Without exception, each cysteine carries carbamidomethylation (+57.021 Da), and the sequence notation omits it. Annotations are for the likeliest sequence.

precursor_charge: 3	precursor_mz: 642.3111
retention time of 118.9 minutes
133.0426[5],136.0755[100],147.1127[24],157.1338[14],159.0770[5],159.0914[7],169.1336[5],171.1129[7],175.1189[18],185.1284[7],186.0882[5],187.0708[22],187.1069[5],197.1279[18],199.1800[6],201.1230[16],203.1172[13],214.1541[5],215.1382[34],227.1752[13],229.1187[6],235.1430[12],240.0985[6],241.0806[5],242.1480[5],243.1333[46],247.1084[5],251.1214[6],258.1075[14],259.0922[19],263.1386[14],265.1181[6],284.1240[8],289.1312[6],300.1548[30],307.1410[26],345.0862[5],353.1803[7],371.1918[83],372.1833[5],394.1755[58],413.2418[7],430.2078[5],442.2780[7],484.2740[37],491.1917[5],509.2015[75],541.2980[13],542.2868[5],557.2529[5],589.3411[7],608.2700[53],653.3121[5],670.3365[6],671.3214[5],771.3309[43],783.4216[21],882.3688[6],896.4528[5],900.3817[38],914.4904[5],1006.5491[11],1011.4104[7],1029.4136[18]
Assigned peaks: 147.1127 y1 +K, 307.1410 y2 +C, 394.1755 y3 +S, 509.2015 y4 +D, 608.2700 y5 +V, 771.3309 y6 +Y, 900.3817 y7 +E, 1029.4136 y8 +E, 243.1333 b2 +IE, 371.1918 b3 +Q, 484.2740 b4 +I, 783.4216 b7 +IGE, 289.1312 y2-H2O, 491.1917 y4-H2O, 882.3688 y7-H2O, 1011.4104 y8-H2O, 353.1803 b3-H2O, 215.1382 a2, 159.0770 internal GE-CO, 171.1129 internal IG, 187.0708 internal GE, 199.1800 internal II-CO, 214.1541 internal QI-CO, 227.1752 internal II, 235.1430 internal YV-CO, 240.0985 internal EQ-H2O, 241.0806 internal EE-H2O, 242.1480 internal QI, 258.1075 internal EQ, 259.0922 internal EE, 263.1386 internal YV, 300.1548 internal IGE, 413.2418 internal IIGE, 133.0426 imm. C(cam), 136.0755 imm. Y
Best hit: IEQIIGEIEEYVDSCK
Chance of being right: 99%
Formula: C83H133N19O31S; Matched intensity: 79%; Bond coverage: 12 of 15; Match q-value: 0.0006; Neutral mass: 1923.911 Da; Order taken from the database: I1-E2, I5-E7

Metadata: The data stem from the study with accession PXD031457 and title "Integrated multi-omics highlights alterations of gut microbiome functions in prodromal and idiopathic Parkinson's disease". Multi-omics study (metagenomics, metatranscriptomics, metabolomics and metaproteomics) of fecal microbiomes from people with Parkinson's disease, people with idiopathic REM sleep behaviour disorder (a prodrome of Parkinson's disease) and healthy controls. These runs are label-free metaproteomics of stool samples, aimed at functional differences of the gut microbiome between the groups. Protease used: trypsin. The data come from Q Exactive HF.